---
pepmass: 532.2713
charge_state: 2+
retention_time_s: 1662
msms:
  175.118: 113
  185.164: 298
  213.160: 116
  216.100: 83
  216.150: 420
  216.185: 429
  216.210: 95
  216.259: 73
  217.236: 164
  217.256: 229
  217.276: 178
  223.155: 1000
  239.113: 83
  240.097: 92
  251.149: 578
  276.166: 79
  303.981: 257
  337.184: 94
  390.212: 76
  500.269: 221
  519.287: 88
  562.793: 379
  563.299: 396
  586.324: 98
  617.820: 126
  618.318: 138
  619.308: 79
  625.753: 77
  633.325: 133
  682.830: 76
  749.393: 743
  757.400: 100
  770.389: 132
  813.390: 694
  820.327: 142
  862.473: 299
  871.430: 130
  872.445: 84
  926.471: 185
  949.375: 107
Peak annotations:
y1: 175.118
y4: 390.212
y7: 813.390
y8: 926.471
b2: 251.149
y7-CH4SO: 749.393
y8-CH4SO: 862.473
a2: 223.155
precursor-CH4SO^2: 500.269
Likeliest peptide: HIYLM(ox)ASGR (0.98)
Mods: oxidation on M5
Elemental formula: C46H74N14O13S
Intensity explained: 44%
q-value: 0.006
Species: Danio rerio
Order not fixed by the main ion series: Y3-M5, A6-G8
Another precursor seems to contribute: VLQQPGVTHNSVGTR, charge 3, m/z 531.62; its peaks: b2 213.160, y2 276.166, y5 519.287, y6 633.325, y7 770.389, y8 871.430

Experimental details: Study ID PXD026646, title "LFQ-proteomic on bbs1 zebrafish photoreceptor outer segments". Material from Danio rerio was analysed. Sample conditions: material: photoreceptor outer segments (retina); genotype: bbs1 knockout; time: adult, 5 months; extract: sucrose gradient enriched outer segments. Digestion protease: trypsin. Which instrument and fragmentation? Q Exactive HF and HCD.